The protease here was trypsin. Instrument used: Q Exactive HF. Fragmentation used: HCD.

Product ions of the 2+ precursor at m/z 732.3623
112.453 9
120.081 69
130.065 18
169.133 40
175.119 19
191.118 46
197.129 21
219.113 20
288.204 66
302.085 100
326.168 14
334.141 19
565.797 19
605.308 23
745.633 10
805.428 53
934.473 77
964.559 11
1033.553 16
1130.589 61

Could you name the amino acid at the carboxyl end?
R = arginine.

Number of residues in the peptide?
13 amino acid residues.

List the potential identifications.
AFDPVESLMADLR
Assignment confidence: 0.99

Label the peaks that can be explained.
imm(F)	120.081
internal PV-CO	169.133
y1	175.119
a2	191.118
internal PV	197.129
b2	219.113
y2	288.204
b3	334.141
y10++	565.797
y5	605.308
y7	805.428
y8	934.473
y10	1130.589

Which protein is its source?
Pentatricopeptide repeat-containing protein At5g16420, mitochondrial (At5g16420, Q9FFE3), residues 98 to 110 (not unique: other genes encoding it, 1).

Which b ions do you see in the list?
b2 and b3.

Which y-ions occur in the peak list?
y1, y2, y5, y7, y8 and y10.